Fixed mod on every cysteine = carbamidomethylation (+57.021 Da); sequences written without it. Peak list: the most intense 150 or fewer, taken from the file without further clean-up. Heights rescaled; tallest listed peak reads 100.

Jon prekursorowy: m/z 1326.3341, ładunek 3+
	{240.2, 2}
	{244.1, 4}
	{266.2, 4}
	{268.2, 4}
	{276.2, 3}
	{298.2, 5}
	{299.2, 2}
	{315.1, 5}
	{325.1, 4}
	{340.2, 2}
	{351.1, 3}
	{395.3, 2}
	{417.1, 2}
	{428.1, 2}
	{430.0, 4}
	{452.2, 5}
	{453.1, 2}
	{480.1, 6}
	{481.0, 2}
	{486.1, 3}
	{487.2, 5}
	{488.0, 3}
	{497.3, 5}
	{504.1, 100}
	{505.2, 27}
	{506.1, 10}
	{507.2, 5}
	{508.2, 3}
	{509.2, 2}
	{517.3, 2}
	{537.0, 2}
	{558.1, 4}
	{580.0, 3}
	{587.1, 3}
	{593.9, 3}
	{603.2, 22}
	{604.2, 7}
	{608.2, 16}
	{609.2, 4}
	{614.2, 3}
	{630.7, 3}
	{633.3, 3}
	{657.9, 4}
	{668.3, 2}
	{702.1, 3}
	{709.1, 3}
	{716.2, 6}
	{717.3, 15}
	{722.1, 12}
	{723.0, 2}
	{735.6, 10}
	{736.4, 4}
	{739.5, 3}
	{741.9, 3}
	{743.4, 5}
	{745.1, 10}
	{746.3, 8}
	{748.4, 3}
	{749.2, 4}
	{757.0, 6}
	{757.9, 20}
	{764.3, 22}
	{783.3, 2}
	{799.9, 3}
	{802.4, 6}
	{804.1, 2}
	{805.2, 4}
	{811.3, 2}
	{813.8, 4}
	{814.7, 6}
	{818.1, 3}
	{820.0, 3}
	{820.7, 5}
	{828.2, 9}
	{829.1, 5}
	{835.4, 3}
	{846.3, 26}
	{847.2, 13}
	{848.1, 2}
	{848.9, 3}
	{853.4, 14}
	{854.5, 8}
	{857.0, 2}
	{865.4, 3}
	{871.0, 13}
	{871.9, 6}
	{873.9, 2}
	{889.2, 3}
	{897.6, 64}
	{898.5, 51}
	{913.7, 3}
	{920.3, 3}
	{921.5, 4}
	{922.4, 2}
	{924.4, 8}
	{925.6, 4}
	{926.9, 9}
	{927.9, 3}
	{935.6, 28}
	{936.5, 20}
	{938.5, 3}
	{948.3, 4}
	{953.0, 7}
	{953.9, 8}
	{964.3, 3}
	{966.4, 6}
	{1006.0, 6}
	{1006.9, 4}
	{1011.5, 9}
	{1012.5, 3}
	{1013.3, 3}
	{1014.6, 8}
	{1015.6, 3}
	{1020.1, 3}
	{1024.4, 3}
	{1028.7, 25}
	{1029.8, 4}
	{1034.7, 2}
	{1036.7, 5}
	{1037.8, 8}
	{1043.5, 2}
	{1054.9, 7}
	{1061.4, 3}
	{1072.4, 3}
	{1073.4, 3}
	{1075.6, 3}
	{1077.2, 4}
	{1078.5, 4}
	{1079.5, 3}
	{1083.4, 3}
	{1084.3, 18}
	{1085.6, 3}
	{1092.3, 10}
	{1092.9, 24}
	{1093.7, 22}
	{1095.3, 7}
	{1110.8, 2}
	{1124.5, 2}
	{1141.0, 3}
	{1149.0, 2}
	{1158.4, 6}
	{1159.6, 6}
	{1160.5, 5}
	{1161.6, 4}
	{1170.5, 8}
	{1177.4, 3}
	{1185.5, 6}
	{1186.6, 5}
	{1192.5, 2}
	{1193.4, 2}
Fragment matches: 504.1 -> y(4); 603.2 -> y(5); 853.4 -> y(7); 924.4 -> y(8); 1011.5 -> y(9); 735.6 -> y(13) 2+; 764.3 -> y(14) 2+; 897.6 -> y(17) 2+; 480.1 -> b(4); 608.2 -> b(5); 745.1 -> b(6); 846.3 -> b(7); 1072.4 -> b(9); 1185.5 -> b(10); 722.1 -> b(12) 2+; 871.0 -> b(15) 2+; 935.6 -> b(16) 2+; 1028.7 -> b(17) 2+; 1092.9 -> b(18) 2+; 828.2 -> b(7)-H2O; 315.1 -> a(3); 481.0 -> b(4) iso1; 505.2 -> y(4) iso1; 604.2 -> y(5) iso1; 609.2 -> b(5) iso1; 829.1 -> b(7)-H2O iso1; 847.2 -> b(7) iso1; 854.5 -> y(7) iso1; 925.6 -> y(8) iso1; 1012.5 -> y(9) iso1; 1186.6 -> b(10) iso1
Candidate sequences:
  VNEHQHTPEIEQALNEWQPGLGPITFSAHLVPMTR (confidence 99%)
PTMs: none | Molecular formula: C177H270N50O53S | Calculated monoisotopic mass: 3975.9690 Da | Intensity explained: 47% | Bonds covered: 18 of 34

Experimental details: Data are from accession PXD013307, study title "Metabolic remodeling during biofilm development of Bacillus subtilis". Sample source (organism): Bacillus subtilis subsp. subtilis NCIB 3610 = ATCC 6051 = DSM 10. The protease here was trypsin. Acquired with HCD fragmentation. Low-resolution MS/MS; allow 0.5 m/z on fragment masses.